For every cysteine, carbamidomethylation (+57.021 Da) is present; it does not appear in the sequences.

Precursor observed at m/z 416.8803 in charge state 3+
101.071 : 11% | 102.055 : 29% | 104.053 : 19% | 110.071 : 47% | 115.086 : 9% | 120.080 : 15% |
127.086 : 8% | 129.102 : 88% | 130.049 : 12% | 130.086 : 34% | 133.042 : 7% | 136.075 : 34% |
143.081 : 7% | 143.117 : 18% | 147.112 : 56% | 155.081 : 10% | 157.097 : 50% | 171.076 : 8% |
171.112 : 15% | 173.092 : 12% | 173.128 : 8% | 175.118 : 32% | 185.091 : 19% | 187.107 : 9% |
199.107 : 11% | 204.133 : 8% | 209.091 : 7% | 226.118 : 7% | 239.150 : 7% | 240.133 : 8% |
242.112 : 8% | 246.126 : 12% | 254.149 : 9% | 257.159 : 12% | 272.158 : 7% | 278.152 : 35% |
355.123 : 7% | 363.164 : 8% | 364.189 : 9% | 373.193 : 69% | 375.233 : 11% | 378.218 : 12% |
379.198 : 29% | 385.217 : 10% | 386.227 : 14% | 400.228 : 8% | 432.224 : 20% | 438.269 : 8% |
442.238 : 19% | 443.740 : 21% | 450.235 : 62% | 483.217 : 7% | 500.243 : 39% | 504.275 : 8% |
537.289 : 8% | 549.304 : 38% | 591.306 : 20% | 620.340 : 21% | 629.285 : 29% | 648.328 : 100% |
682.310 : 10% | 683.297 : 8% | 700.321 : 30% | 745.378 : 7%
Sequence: KQQDEAVATMK - secure
Calculated monoisotopic mass: 1247.6180 Da; Bonds covered: 9 of 10; Protein: N-acetyl-D-glucosamine kinase (LOC116301978, A0A6P8IJX4); Position in protein: 86-96
Interpreted peaks: 101.071: immonium Q, 102.055: immonium E, 104.053: immonium M, 120.080: b2-H2O++, 129.102: y1-H2O, 130.086: y1-NH3, 147.112: y1, 239.150: b2-H2O, 240.133: b2-NH3, 242.112: b4-NH3++, 254.149: internal VAT-H2O, 257.159: b2, 272.158: internal VAT, 278.152: y2, 379.198: y3, 385.217: b3, 432.224: y4-H2O, 450.235: y4, 483.217: b4-NH3, 500.243: b4, 549.304: y5, 620.340: y6, 629.285: b5, 682.310: b6-H2O, 683.297: b6-NH3, 700.321: b6

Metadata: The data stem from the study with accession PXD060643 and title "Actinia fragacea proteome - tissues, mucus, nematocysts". Sample origin: Actinia fragacea. Recorded for this sample: extract: SDT buffer protein extract, trypsin digest. The proteins had been digested by trypsin. Instrument for these spectra: Q Exactive HF.